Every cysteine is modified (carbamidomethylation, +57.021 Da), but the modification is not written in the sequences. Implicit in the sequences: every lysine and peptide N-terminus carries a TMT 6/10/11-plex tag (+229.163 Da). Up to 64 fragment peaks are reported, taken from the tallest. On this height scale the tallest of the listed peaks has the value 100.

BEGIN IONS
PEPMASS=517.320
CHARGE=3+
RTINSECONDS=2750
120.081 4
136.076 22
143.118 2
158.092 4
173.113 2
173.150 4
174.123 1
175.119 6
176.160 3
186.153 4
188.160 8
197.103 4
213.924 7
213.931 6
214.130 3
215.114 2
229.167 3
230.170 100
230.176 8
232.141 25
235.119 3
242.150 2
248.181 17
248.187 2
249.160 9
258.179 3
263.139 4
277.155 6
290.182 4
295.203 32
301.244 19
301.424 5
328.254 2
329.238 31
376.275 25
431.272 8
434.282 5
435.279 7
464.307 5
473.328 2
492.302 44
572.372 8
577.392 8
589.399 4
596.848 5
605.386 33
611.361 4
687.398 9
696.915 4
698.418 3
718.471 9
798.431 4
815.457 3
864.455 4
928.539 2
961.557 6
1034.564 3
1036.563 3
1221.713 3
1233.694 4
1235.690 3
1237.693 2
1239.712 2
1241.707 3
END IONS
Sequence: VYLLQDGRK (prob. 0.99)
Modifications: only the fixed ones
Calculated mass: 1548.9394 Da
Intensity explained: 67%
Bond coverage: 6 of 8
Protein's organism: Mus musculus
Measured neutral mass: 1548.938 Da
Order taken from the database: Q5-D6, G7-R8
Explained peaks:
136.08  imm(Y)
214.13  int(GR)
230.17  tag ion
242.15  int(LQ)
249.16  int(YL-CO)
258.18  y2-NH3 2+
277.16  int(YL)
295.20  y3 2+
301.24  a1
329.24  b1
376.28  y1
464.31  a2
492.30  b2
572.37  y3-NH3
577.39  a3
589.40  y3
605.39  b3
611.36  y8 2+
687.40  y4-NH3
718.47  b4
815.46  y5-NH3
928.54  y6-NH3
961.56  b6
1221.71  y8

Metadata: The origin of the sample is Mus musculus. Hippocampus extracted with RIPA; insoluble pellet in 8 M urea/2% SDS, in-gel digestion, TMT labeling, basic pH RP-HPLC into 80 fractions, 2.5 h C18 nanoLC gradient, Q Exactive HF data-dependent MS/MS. Conditions of this sample: run type: fraction series; material: hippocampus; time: 12 months of age; extract: RIPA-insoluble fraction (8 M urea, 2% SDS); tmt mix: wild type and N40K transgenic; fraction: 32. The protein sample was treated with trypsin for digestion. Instrument used: Q Exactive HF. Fragmentation used: HCD.